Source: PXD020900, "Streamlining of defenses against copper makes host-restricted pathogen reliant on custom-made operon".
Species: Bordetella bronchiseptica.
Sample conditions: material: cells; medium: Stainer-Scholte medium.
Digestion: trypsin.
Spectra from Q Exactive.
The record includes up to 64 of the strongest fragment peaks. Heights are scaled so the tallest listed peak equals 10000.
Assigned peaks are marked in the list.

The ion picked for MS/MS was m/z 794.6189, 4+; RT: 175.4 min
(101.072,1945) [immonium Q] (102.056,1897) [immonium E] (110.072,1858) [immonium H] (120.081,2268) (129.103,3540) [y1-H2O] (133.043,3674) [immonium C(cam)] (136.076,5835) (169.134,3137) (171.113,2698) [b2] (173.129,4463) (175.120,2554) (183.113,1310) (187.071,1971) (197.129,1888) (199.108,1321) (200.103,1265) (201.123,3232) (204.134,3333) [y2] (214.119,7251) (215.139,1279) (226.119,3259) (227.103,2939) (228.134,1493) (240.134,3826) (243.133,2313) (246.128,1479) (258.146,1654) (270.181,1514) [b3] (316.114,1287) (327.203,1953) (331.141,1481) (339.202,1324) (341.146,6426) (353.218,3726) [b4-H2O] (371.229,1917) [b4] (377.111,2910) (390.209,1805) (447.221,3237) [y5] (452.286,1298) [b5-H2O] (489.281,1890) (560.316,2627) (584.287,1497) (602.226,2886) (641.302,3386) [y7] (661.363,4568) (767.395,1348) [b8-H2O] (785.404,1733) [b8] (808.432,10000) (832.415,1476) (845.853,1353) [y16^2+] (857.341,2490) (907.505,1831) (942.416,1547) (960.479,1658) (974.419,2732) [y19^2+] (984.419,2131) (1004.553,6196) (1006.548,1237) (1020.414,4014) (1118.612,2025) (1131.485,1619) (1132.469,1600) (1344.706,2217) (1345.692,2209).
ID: LGVTVEGELGC[Carbamidomethyl]LGSLETM[Oxidation]QGDKEDGHGADGK, very likely, 90%
Calculated mass: 3174.4445 Da
Mass error: +0.6 ppm
Explained intensity: 24%
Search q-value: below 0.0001
Protein match: Fructose-1,6-bisphosphate aldolase (fba, A0ABR4R8W4)
Position in protein: 135-165
Taxon: Bordetella bronchiseptica
Observed mass: 3174.446 Da
Residues whose order the peaks leave open: L1-G2, V5-E8, L9-L12, G13-L15, E16-D24, G25-H26, G27-D29, G30-K31